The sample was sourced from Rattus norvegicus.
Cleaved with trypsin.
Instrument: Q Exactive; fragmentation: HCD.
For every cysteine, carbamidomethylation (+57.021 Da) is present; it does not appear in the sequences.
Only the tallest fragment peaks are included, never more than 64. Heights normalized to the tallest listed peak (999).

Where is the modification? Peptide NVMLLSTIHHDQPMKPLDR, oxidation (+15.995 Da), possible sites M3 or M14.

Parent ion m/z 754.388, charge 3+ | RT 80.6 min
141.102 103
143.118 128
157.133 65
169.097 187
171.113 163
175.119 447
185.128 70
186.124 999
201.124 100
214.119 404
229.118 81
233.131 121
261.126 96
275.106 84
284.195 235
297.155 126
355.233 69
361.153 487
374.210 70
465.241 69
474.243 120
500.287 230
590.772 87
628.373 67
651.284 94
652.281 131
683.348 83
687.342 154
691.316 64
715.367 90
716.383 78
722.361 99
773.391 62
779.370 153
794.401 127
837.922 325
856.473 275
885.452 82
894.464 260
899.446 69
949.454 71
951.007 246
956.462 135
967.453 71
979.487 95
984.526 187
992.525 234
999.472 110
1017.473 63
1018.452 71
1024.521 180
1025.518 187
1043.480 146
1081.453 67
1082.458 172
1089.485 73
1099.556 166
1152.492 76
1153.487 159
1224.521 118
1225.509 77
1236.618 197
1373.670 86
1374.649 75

Placement on M3 fits b3 at 361.153, y14 2+ at 837.922 and y7 at 856.473; placement on M14 does not. The modification sits at M3, so the peptide is NVM(ox)LLSTIHHDQPMKPLDR.

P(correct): 0.99
Marked peaks: 175.119 is y1, 186.124 is a2, 201.124 is internal LS, 214.119 is b2, 229.118 is internal LD, 233.131 is internal M(ox)L-CO, 261.126 is internal M(ox)L, 297.155 is b3-CH4SO, 361.153 is b3, 374.210 is internal M(ox)LL, 474.243 is b4, 500.287 is y4, 628.373 is y5, 683.348 is y17 3+, 687.342 is y11 2+, 794.401 is y13 2+, 837.922 is y14 2+, 856.473 is y7, 885.452 is y15-H2O 2+, 894.464 is y15 2+, 951.007 is y16 2+, 984.526 is y8, 992.525 is y17-CH4SO 2+, 1024.521 is y17 2+, 1099.556 is y9, 1236.618 is y10, 1373.670 is y11
Probably mixed in: GILAADESVGTM(ox)GNR [z=2] - 171.113 is b2, 284.195 is b3, 355.233 is b4, 651.284 is y6, 1081.453 is y10, 1152.492 is y11